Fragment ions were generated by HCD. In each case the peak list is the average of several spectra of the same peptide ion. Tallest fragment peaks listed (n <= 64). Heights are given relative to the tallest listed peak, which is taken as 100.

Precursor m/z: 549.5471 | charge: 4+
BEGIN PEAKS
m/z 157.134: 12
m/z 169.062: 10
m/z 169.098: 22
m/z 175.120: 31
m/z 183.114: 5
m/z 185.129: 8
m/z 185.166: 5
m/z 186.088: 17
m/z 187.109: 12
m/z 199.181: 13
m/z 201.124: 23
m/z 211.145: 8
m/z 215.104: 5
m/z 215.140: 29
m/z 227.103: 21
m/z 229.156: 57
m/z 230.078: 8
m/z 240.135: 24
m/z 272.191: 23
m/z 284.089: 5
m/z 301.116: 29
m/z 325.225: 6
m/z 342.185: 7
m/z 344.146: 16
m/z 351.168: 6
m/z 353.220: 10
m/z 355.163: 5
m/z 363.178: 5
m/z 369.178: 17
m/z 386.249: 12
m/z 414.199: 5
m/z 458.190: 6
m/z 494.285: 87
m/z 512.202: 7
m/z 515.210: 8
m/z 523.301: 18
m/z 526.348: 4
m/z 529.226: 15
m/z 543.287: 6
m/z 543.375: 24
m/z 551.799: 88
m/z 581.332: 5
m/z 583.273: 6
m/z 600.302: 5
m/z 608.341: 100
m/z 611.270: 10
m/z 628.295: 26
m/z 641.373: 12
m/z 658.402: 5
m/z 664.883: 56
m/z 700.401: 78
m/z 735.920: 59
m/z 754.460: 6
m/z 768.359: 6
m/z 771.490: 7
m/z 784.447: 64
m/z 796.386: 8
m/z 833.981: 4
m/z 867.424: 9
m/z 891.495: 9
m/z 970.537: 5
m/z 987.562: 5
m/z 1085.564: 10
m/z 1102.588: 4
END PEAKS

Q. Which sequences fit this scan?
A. ANDIDVPAALIDSEIDVLRR (confidence 99%)

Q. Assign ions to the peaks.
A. {"157.134": "internal-AL-CO", "169.062": "b2-NH3", "169.098": "internal-PA", "175.120": "y1", "185.129": "internal-AL", "186.088": "b2", "187.109": "internal-DV-CO", "215.104": "internal-DV", "230.078": "internal-ND", "240.135": "internal-PAA", "272.191": "y4(2+)", "284.089": "b3-NH3", "301.116": "b3", "344.146": "internal-DID", "353.220": "internal-PAAL", "386.249": "y6(2+)", "414.199": "b4", "458.190": "internal-NDID", "494.285": "y8(2+)", "512.202": "b5-NH3", "523.301": "y14(3+)", "526.348": "y4-NH3", "529.226": "b5", "543.287": "y9-NH3(2+)", "543.375": "y4", "551.799": "y9(2+)", "581.332": "internal-PAALID", "600.302": "a6", "608.341": "y10(2+)", "611.270": "b6-NH3", "628.295": "b6", "641.373": "y5-NH3", "658.402": "y5", "664.883": "y11(2+)", "700.401": "y12(2+)", "735.920": "y13(2+)", "754.460": "y6-NH3", "771.490": "y6", "784.447": "y14(2+)", "796.386": "b8", "833.981": "y15(2+)", "867.424": "b9", "891.495": "y16(2+)", "970.537": "y8-NH3", "987.562": "y8", "1085.564": "y9-NH3", "1102.588": "y9"}

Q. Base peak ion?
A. m/z 608.341 = y10(2+); the last 10 residues (IDSEIDVLRR), charge 2+.

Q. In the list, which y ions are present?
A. y1, y4, y5, y6, y8, y9, y10, y11, y12, y13, y14, y15 and y16.

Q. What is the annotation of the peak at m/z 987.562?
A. m/z 987.562 is identified as y8, representing the last 8 residues (SEIDVLRR), charge 1+.

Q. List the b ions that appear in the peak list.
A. b2, b3, b4, b5, b6, b8 and b9.